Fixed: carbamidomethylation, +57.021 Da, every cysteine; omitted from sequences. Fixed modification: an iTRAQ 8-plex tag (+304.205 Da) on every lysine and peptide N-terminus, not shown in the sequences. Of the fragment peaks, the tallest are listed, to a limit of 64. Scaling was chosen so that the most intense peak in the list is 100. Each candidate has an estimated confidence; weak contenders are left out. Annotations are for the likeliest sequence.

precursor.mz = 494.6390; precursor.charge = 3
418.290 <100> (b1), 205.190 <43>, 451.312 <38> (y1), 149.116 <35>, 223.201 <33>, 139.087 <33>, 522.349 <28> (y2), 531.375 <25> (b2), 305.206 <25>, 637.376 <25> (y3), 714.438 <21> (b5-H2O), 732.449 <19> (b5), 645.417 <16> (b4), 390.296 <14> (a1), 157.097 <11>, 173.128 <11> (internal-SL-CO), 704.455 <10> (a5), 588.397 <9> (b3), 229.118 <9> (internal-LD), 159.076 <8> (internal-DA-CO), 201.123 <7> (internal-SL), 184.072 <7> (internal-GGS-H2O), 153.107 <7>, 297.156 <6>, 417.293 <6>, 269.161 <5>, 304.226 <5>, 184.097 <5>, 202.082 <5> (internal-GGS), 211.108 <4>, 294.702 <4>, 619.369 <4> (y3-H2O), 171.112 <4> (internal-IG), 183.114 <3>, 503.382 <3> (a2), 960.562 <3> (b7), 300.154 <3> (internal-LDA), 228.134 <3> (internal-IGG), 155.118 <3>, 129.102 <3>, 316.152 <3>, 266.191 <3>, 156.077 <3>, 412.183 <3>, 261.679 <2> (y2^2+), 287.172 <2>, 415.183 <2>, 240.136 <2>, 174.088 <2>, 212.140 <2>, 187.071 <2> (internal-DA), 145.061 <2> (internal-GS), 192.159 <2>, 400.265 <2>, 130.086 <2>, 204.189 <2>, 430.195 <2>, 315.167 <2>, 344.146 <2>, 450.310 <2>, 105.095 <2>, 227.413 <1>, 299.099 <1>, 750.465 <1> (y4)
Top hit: IIGGSLDAK
Reliability: 0.99
Could also be: none in contention
Mods: only the fixed ones; Calculated monoisotopic mass: 1480.9075 Da; Error: -8.3 ppm; Explained intensity: 58%; Cleavages seen: 8 of 8; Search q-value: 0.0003; Order not fixed by the main ion series: none

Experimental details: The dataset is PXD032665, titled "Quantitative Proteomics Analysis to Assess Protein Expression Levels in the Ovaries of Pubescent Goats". Sample source (organism): Capra hircus. The sample: strain: Anhui white goat; material: ovary; itraq mix: prepubertal and pubertal ovaries. Digestion of the proteins employed trypsin. Instrument used: Q Exactive HF.